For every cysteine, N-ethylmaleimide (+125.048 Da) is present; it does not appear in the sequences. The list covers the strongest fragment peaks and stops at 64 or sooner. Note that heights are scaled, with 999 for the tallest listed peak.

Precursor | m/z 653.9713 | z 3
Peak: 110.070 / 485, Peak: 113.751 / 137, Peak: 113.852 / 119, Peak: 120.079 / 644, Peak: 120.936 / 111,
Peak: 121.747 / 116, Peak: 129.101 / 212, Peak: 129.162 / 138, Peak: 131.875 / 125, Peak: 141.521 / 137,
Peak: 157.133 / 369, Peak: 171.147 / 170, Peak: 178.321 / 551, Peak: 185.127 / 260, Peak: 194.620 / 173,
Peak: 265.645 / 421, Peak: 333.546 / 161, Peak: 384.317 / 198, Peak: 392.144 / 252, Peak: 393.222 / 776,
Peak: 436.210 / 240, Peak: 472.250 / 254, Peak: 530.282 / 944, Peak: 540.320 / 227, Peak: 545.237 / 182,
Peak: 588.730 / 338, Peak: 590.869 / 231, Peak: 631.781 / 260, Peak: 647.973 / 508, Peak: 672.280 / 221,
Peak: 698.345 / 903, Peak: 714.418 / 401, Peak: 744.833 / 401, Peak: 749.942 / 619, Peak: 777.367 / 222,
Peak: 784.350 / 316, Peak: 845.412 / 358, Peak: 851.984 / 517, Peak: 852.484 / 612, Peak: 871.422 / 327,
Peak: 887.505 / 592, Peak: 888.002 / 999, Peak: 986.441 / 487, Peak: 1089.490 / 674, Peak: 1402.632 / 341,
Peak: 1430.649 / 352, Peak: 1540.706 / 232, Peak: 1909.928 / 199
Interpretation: SLRDPEFEDCLHAFR
Reliability: 0.99
Other possibilities: nothing close
Mods: only the fixed ones | Chemical formula: C86H126N24O27S | Monoisotopic mass: 1958.8945 Da | Precursor error: -1.2 ppm | Share of listed intensity explained: 52% | Cleavages seen: 7 of 14 | Observed mass: 1958.892 Da
Explained peaks: y4 = 530.282 | b6 = 698.345 | y3 = 393.222 | b9 = 1089.490 | imm F = 120.079 | precursor-H2O(3+) = 647.973 | y7 = 986.441 | imm H = 110.070 | y4(2+) = 265.645 | y11(2+) = 744.833 | b7 = 845.412 | b11 = 1430.649 | a11 = 1402.632 | y6 = 871.422 | b12(2+) = 784.350 | y9(2+) = 631.781 | b4 = 472.250 | internal FED = 392.144 | y6(2+) = 436.210 | b9(2+) = 545.237

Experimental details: Species listed for the study: Yarrowia lipolytica and Rhodotorula toruloides. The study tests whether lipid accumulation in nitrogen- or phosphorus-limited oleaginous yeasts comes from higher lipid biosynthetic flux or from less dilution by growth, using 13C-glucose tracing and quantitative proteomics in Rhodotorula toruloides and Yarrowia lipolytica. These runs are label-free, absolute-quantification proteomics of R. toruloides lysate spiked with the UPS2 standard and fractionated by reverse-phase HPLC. The sample: strain: IFO0880; material: cells; method: label-free data-dependent acquisition, Orbitrap Fusion Lumos. The digesting enzyme was trypsin. Fragmentation | HCD.